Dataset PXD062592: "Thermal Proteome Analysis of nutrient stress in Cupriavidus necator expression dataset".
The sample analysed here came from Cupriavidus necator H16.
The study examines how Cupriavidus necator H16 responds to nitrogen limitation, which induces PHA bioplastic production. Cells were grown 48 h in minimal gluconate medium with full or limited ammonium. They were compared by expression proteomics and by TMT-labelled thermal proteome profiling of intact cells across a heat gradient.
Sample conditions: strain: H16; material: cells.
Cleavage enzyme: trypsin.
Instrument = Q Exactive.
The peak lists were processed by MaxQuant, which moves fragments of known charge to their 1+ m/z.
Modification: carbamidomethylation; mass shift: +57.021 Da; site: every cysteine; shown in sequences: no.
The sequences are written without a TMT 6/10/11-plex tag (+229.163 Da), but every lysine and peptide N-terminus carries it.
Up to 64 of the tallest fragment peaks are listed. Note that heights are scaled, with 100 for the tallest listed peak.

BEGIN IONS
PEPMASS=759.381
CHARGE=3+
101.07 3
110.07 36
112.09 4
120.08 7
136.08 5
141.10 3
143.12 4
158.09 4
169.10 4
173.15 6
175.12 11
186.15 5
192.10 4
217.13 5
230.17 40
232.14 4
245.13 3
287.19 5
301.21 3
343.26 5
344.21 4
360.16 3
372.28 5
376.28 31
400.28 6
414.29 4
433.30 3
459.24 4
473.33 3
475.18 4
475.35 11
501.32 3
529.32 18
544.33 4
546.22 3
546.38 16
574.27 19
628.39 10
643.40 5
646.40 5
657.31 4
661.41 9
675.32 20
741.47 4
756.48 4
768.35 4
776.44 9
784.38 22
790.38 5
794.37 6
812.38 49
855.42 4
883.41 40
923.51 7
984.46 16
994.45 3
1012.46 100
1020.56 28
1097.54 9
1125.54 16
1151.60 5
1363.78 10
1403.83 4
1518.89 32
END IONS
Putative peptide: NDDTHAEIMPFDDAVK, 99%
Molecular formula: C93[13C]8H156N22[15N]2O33S
Monoisotopic mass: 2275.1196 Da
Backbone bonds with an ion: 15 of 15
Source protein: Alanine--tRNA ligase (alaS, Q0K823)
Protein positions: 623-638
Measured neutral mass: 2275.121 Da
Annotated peaks: H immonium = 110.07 | F immonium = 120.08 | int PF-CO = 217.13 | tag ion = 230.17 | int PF = 245.13 | b1 = 344.21 | int PFD = 360.16 | y1 = 376.28 | b2 = 459.24 | int PFDD = 475.18 | y2 = 475.35 | int PFDDA = 546.22 | y3 = 546.38 | b3 = 574.27 | y4-H2O = 643.40 | b4-H2O = 657.31 | y4 = 661.41 | b4 = 675.32 | y5 = 776.44 | a5 = 784.38 | b5-H2O = 794.37 | b5 = 812.38 | a6 = 855.42 | b6 = 883.41 | y6 = 923.51 | a7 = 984.46 | b7-H2O = 994.45 | b7 = 1012.46 | y7 = 1020.56 | a8 = 1097.54 | b8 = 1125.54 | y8 = 1151.60